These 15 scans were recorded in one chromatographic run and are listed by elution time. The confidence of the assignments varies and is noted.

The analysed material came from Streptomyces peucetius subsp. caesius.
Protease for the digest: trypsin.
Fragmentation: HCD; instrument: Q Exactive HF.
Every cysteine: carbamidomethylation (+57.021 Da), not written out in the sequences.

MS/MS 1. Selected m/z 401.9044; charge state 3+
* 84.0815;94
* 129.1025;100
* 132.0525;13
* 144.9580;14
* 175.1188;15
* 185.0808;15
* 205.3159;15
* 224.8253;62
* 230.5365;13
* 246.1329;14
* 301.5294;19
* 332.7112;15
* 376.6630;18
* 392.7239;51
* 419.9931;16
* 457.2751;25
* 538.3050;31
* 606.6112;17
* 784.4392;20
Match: KYKPTTPGRR - fairly confident, 90%
Fragment ions:
ion	m/z
imm(K-NH3)	84.0815
y1+	175.1188
y7++	392.7239
y9++	538.3050
y7+	784.4392

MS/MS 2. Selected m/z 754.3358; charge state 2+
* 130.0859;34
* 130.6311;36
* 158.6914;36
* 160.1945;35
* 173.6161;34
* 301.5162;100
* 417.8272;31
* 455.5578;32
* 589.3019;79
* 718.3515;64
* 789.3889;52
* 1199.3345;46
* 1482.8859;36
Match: TTDGGGTEAEGGAQTR - tentative, 60%
Fragment ions:
ion	m/z
y6+	589.3019
y7+	718.3515
y8+	789.3889

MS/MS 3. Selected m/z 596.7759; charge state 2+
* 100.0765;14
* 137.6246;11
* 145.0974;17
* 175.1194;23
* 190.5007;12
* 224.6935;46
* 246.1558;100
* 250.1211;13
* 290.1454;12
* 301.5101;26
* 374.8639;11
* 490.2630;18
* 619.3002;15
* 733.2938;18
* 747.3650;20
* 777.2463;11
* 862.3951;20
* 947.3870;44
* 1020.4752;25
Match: ATGTDQETVDR - confident, 98%
Fragment ions:
ion	m/z
a2+	145.0974
y1+	175.1194
y2+	290.1454
y4+	490.2630
y5+	619.3002
y6+	747.3650
y7+	862.3951
y9+	1020.4752

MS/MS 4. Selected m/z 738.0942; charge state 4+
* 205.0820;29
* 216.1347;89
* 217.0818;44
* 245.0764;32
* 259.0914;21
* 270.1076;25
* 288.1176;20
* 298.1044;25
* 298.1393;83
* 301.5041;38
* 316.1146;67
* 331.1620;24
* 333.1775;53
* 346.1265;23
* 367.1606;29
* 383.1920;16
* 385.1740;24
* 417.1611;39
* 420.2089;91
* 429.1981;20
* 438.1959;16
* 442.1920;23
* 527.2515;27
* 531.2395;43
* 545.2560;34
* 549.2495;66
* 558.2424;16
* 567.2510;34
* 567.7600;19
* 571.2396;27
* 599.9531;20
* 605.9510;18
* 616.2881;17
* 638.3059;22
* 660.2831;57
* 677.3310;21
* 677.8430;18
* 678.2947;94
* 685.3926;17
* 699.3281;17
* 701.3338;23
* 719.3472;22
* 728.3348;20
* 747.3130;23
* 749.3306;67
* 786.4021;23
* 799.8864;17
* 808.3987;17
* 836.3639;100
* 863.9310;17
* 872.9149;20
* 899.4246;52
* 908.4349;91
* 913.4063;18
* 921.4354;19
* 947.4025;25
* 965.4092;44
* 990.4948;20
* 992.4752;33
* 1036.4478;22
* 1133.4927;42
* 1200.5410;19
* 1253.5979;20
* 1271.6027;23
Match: no peptide assigned

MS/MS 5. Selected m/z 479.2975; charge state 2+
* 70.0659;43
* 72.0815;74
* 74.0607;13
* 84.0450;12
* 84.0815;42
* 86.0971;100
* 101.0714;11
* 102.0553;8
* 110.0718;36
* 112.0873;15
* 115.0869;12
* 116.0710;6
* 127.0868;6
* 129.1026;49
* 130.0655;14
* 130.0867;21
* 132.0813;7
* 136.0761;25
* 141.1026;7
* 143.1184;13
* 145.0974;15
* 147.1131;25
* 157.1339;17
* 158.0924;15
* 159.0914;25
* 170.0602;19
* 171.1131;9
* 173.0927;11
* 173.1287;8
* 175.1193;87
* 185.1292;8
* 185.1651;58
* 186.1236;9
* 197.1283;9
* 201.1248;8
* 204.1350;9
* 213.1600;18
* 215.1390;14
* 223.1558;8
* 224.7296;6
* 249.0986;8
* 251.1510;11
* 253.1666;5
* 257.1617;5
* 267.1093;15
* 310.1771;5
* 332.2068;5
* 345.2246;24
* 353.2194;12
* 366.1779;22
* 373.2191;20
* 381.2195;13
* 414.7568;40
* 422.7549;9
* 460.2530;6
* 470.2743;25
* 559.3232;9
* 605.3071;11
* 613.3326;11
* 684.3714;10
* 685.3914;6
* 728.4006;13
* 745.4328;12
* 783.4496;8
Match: none found

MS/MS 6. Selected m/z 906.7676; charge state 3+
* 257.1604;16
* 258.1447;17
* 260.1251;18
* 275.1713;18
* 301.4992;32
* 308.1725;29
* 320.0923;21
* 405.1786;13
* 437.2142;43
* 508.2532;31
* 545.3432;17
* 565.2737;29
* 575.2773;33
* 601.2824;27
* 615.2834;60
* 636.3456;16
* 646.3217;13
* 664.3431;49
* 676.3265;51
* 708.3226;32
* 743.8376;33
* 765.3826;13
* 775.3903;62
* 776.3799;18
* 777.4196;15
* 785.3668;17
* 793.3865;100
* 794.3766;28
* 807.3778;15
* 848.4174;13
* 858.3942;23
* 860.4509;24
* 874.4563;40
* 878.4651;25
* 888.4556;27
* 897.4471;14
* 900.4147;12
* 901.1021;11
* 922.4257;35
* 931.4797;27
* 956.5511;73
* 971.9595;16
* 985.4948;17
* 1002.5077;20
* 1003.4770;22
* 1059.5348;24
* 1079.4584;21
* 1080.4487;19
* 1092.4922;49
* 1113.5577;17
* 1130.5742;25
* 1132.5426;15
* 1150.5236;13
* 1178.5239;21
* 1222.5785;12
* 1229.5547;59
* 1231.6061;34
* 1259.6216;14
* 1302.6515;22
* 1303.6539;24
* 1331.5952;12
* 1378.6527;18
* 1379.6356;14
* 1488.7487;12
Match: ATRSTEEVEEQAQEAQAAEDLKER - fairly confident, 90%
Fragment ions:
ion	m/z
y4+	545.3432
b6+	646.3217
y14-NH3++	785.3668
y7+	860.4509
prec-NH3+++	901.1021
y8+	931.4797
b9+	1003.4770
y9+	1059.5348
y19-H2O++	1092.4922
y10-NH3+	1113.5577
y10+	1130.5742
y11+	1259.6216
b12+	1331.5952
Probably co-isolated: SATYPDRETAHWATQQVVTGNEQK [z=3] - b3+ 260.1251, y2+ 275.1713, y5+ 575.2773, y6+ 676.3265, y7+ 775.3903, y8+ 874.4563, b11+ 1229.5547, y13+ 1488.7487

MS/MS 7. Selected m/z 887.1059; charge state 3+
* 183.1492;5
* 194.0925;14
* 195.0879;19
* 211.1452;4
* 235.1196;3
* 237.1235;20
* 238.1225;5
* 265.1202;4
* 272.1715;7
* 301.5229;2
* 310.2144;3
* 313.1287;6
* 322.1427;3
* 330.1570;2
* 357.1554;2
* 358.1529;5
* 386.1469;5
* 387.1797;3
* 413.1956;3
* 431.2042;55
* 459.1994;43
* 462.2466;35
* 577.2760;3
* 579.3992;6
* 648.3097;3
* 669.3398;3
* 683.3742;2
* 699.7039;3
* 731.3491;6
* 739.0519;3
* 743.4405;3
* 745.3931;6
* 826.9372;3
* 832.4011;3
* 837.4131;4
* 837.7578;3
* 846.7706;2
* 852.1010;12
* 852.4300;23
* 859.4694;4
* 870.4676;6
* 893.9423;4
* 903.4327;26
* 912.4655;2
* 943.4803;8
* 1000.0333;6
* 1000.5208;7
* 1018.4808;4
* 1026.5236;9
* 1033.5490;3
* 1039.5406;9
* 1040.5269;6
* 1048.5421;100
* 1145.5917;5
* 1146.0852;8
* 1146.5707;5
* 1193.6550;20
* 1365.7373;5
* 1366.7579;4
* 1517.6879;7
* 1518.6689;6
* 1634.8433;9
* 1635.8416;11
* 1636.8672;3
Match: no confident match

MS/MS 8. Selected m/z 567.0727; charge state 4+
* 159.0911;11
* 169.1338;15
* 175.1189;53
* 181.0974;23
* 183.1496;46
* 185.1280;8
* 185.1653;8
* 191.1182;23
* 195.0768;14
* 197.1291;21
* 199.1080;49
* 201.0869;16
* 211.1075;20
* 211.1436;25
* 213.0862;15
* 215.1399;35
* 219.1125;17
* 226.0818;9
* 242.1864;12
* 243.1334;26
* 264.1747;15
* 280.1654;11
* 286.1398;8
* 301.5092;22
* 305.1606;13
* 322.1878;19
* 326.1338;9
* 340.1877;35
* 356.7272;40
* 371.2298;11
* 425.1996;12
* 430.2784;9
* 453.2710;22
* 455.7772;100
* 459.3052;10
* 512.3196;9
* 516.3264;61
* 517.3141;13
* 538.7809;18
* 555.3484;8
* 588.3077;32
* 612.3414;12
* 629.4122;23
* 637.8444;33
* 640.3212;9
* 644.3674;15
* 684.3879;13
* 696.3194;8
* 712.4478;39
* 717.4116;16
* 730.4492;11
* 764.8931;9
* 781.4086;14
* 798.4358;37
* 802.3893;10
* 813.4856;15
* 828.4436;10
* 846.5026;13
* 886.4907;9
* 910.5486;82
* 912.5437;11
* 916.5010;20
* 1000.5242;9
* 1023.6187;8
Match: unknown

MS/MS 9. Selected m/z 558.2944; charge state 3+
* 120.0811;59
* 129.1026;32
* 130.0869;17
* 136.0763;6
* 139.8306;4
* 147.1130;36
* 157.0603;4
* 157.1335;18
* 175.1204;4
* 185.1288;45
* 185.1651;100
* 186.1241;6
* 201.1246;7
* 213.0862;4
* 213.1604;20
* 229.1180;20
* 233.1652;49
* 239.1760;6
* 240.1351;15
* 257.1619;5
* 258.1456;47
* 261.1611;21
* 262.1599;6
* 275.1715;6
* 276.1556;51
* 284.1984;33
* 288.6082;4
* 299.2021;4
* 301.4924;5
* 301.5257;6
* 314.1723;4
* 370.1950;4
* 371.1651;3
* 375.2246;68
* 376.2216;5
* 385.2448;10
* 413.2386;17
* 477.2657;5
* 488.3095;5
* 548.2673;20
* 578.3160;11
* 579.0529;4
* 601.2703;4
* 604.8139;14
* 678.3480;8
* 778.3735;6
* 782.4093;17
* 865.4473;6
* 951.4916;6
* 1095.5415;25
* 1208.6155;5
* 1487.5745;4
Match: unknown

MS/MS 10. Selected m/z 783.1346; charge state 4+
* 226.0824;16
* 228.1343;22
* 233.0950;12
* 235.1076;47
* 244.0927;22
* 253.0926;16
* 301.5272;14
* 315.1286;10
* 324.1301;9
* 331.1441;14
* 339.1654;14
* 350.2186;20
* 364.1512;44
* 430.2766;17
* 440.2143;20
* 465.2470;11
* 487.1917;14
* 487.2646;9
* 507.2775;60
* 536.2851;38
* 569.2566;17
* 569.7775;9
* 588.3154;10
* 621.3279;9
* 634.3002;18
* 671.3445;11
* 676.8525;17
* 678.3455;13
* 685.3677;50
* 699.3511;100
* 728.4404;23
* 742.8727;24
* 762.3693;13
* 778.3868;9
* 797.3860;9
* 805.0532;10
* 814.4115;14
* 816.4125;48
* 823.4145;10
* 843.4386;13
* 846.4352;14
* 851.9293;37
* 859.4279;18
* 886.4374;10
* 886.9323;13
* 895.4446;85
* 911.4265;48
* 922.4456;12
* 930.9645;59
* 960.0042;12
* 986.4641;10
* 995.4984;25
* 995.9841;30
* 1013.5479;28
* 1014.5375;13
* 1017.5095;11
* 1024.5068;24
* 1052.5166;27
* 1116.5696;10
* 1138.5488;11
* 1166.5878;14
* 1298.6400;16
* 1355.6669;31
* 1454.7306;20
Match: not identified

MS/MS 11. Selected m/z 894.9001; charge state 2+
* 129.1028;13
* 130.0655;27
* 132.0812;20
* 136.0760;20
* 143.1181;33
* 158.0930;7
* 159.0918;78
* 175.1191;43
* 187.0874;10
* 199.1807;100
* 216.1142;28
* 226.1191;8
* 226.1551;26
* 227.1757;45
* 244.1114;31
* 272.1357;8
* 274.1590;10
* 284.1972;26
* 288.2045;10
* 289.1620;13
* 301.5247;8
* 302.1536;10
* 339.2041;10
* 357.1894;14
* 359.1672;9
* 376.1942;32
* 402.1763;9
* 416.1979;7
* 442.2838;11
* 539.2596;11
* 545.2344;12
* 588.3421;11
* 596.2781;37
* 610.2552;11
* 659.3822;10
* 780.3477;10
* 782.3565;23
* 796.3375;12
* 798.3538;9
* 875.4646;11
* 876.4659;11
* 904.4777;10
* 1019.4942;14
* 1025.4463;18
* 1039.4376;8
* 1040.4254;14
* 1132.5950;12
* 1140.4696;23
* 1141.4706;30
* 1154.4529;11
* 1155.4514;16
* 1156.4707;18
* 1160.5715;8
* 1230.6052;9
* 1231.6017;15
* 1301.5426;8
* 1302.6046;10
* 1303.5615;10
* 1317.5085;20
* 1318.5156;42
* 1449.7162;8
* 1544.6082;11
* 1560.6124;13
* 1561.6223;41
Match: unidentified

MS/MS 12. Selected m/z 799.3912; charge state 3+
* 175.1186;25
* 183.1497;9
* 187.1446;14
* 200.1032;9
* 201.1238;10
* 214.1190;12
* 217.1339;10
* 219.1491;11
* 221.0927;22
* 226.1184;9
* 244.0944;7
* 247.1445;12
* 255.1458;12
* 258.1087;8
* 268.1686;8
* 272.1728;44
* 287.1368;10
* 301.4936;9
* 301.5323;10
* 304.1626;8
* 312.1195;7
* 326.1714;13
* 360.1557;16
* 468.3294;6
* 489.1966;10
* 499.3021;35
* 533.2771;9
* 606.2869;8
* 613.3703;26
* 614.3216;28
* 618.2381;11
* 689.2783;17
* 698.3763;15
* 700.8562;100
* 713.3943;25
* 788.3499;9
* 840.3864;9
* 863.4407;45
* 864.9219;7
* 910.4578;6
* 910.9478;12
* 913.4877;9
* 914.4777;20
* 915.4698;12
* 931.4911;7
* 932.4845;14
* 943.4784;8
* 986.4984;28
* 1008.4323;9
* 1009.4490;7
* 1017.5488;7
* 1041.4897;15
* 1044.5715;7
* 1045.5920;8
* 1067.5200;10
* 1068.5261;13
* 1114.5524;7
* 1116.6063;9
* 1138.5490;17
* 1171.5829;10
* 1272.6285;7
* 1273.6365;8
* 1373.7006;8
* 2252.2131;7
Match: unidentified

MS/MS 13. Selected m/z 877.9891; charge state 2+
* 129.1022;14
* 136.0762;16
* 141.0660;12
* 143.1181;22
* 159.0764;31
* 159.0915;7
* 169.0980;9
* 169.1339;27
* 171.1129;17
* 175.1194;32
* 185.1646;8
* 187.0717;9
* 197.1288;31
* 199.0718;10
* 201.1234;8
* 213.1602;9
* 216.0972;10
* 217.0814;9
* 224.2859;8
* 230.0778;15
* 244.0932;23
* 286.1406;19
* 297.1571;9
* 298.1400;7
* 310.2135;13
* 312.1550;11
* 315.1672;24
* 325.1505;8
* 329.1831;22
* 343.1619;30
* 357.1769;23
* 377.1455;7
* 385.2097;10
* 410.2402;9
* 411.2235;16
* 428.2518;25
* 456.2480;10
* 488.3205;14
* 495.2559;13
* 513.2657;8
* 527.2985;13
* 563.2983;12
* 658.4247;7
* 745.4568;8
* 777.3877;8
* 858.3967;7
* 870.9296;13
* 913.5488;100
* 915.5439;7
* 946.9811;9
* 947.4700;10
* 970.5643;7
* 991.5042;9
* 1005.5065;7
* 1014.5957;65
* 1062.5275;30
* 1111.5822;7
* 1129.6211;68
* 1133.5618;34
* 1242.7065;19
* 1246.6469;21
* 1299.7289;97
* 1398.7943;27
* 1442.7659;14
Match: unidentified

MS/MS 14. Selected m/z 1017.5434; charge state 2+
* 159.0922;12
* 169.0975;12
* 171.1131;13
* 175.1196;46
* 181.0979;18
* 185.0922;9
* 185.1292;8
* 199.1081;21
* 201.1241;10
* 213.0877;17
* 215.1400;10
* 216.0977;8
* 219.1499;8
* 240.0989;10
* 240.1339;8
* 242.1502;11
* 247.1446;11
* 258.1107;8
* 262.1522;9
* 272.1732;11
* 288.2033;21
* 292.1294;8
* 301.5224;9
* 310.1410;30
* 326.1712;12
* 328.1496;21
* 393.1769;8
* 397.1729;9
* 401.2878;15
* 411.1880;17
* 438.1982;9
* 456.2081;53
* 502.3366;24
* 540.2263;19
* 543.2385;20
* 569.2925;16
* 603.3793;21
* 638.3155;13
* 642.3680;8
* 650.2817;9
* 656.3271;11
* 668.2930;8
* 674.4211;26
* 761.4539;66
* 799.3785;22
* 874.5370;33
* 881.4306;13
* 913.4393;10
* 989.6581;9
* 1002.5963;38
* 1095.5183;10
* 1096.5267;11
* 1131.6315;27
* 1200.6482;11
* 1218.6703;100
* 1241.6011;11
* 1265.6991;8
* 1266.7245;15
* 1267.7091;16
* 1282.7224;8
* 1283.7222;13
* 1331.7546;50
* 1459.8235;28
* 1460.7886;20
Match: unknown

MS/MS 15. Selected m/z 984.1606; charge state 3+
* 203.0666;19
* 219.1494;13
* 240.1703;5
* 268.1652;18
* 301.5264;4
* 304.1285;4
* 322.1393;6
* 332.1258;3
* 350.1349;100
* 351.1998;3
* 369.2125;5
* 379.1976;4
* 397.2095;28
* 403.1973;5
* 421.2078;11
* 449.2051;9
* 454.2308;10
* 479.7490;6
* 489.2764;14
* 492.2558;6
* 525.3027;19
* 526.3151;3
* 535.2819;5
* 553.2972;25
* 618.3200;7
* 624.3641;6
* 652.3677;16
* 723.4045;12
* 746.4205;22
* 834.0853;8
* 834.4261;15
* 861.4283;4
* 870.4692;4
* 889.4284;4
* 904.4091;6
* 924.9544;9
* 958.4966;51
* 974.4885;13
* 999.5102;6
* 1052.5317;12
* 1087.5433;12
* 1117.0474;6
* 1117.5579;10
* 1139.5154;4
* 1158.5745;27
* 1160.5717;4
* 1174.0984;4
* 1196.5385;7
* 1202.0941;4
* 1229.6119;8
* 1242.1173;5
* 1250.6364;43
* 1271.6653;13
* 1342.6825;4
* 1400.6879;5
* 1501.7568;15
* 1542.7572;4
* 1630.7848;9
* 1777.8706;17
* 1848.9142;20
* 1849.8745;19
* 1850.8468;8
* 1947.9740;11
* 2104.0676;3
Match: none found